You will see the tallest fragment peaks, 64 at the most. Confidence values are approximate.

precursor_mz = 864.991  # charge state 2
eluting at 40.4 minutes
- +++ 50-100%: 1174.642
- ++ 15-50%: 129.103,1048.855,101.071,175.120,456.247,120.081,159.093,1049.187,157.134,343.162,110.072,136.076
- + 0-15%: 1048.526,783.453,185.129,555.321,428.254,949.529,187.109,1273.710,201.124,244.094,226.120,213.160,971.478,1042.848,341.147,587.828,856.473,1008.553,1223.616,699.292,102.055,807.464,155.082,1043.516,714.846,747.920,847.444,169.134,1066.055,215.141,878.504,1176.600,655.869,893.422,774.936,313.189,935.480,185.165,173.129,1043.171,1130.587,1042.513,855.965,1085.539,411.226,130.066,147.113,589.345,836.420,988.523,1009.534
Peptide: AGDVLVPQAAFAPFVAR
Confidence in the match: 0.90
Modified residues: none
Molecular formula: C81H125N21O21
Theoretical neutral mass: 1727.9359 Da
Backbone bonds with an ion: 9 of 16
What each peak is:
ion	m/z
a2+	101.07
imm(F)	120.08
y1+	175.12
int VL-CO	185.17
int VL	213.16
int PQ	226.12
b3+	244.09
b4+	343.16
a5+	428.25
b5+	456.25
b6+	555.32
y11++	587.83
y5+	589.35
y7+	807.46
parent-H2O++	855.97
parent-NH3++	856.47
y8+	878.50
y9+	949.53
y11+	1174.64
y12+	1273.71

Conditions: Species in the dataset: Nitratidesulfovibrio vulgaris str. Hildenborough and Methanococcus maripaludis S2. Experimental condition: material: whole cells; medium: CCMA medium, anaerobic, 37 °C; time: stationary phase. The peptides come from proteins digested with trypsin. The instrument in this experiment was Orbitrap Exploris 480; ions were fragmented by HCD.